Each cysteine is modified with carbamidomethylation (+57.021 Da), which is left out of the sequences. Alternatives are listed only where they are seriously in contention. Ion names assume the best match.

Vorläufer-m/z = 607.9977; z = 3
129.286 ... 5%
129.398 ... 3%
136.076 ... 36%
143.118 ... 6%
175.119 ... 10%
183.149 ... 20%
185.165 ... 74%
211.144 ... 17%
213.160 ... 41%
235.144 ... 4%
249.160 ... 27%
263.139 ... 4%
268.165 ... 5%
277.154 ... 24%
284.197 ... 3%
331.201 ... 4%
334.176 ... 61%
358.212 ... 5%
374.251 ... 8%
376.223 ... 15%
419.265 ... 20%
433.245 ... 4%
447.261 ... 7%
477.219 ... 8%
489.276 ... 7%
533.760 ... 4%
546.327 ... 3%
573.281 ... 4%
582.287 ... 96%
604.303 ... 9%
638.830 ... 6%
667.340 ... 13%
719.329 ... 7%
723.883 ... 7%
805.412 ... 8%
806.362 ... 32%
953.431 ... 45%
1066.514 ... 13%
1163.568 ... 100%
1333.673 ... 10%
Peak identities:
- y1 +R, 175.119
- y3 +AK, 374.251
- y4 +D, 489.276
- y5 +D, 604.303
- y6 +D, 719.329
- y7 +S, 806.362
- y8 +F, 953.431
- y8^2, 477.219
- y9 +L, 1066.514
- y9^2, 533.760
- y10 +P, 1163.568
- y10^2, 582.287
- y11^2 +L, 638.830
- y12 +G, 1333.673
- y12^2, 667.340
- y13^2 +L, 723.883
- y14^2 +Y, 805.412
- b2 +IV, 213.160
- b3 +Y, 376.223
- b5 +LG, 546.327
- y10-H2O^2, 573.281
- b3-H2O, 358.212
- a2, 185.165
- internal LP-CO, 183.149
- internal LP, 211.144
- internal VY-CO, 235.144
- internal YL-CO, 249.160
- internal VY, 263.139
- internal GLP, 268.165
- internal YL, 277.154
- internal LGL, 284.197
- internal YLG, 334.176
- internal VYLG, 433.245
- internal YLGL, 447.261
- Imm-Y, 136.076
Ranking:
1) IVYLGLPLFSDDDAKR [near certain, 99%]
Calculated mass: 1820.9672 Da

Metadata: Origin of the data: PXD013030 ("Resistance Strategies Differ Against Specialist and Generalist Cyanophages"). Sample details: organism: Synechococcus; treatment: cyanophage infection. The digesting enzyme was trypsin. Instrument: Q Exactive; fragmentation: HCD.